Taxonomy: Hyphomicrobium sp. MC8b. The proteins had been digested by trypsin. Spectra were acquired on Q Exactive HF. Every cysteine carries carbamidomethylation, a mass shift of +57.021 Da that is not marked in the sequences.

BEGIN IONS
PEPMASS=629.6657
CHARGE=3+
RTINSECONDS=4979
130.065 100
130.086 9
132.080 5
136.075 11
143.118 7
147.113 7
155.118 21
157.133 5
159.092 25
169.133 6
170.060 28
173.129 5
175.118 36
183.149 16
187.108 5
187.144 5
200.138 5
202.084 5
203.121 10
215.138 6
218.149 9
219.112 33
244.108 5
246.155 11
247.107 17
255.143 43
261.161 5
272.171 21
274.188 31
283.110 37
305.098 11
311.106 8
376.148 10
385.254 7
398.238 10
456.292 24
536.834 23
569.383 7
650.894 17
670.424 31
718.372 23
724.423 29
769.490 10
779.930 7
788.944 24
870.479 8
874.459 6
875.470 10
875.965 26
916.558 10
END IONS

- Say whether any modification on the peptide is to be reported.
  Yes, the peptide bears oxidation on M1.

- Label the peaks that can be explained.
  175.118 (y1 +R), 272.171 (y2 +P), 385.254 (y3 +L), 456.292 (y4 +A), 670.424 (y6 +TI), 769.490 (y7 +V), 916.558 (y8 +F), 536.834 (y9 2+ +R), 650.894 (y11 2+ +LD), 724.423 (y12 2+ +F), 788.944 (y13 2+ +E), 870.479 (y14 2+ +Y), 311.106 (b2 +M[Oxidation]Y), 255.143 (y2-NH3), 247.107 (b2-CH4SO), 376.148 (b3-CH4SO), 283.110 (a2), 187.144 (int. TI-CO), 215.138 (int. TI), 261.161 (int. FL), 136.075 (Y immonium)

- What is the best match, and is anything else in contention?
  M[Oxidation]YEFLDRFVTIALPR
Confidence in the match: 99%
Alternatives: none